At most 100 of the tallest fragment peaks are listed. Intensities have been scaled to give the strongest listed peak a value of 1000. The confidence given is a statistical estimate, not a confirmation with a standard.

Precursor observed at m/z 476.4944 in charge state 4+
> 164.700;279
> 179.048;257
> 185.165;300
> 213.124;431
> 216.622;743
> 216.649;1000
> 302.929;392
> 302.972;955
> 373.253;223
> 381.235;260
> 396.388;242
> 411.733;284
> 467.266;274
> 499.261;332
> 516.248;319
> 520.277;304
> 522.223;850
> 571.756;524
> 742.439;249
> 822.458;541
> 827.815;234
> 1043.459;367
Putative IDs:
  LKDYKLVGDQEDHGSAK (0.90)
Chemical formula: C82H131N23O29
Calculated monoisotopic mass: 1901.9483 Da
Precursor mass error: +0.1 ppm
Bond coverage: 5 of 16
Source protein: Zinc finger and BTB domain-containing protein 24 (ZBTB24, O43167)
Species: Homo sapiens
Stretches of unproven order: L1-D3, K5-L6, G8-D12, H13-K17
Identified fragments:
499.261 → y5+
1043.459 → y10+
522.223 → y10++
571.756 → y11++
516.248 → y14+++
520.277 → b4+
381.235 → b6++

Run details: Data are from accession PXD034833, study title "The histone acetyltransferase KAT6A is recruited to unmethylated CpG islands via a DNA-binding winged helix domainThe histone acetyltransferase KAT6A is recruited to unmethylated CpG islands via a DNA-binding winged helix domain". Sample source (organism): Homo sapiens. The sample: strain: HEK293; material: cells; extract: FLAG immunoprecipitation. The digestion used trypsin. The mass spectrometer used was Q Exactive HF, with HCD as the fragmentation method.